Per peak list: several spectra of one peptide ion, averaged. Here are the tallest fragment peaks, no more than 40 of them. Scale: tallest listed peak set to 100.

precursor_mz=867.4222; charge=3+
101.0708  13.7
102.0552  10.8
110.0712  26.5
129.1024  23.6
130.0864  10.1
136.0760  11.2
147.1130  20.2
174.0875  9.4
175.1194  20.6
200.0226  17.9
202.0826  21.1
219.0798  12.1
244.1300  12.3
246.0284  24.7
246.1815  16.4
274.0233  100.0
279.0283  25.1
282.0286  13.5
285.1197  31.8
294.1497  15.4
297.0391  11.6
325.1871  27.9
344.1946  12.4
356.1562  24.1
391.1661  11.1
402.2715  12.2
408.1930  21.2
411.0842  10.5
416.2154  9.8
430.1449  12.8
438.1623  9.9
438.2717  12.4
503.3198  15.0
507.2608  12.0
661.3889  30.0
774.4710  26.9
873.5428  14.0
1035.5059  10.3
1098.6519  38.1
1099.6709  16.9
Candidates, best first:
1. ANEHHHETMSEAQPQVISATGVVK (confidence 90%)
Modifications: none
Calculated monoisotopic mass: 2599.2449 Da
Share of listed intensity explained: 41%
Bond coverage: 8 of 23
Residues whose order the peaks leave open: A1-Q13, P14-Q15, S18-A19, G21-V22
Labelled peaks: 101.0708 -> imm. Q | 102.0552 -> imm. E | 110.0712 -> imm. H | 129.1024 -> y1-H2O | 130.0864 -> y1-NH3 | 147.1130 -> y1 | 246.1815 -> y2 | 325.1871 -> internal-PQV | 402.2715 -> y4 | 438.2717 -> internal-PQVI | 503.3198 -> y5 | 661.3889 -> y7 | 774.4710 -> y8 | 873.5428 -> y9 | 1098.6519 -> y11 | 1099.6709 -> y11 13C

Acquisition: The sample comes from Escherichia coli. For these spectra the fragmentation method was HCD.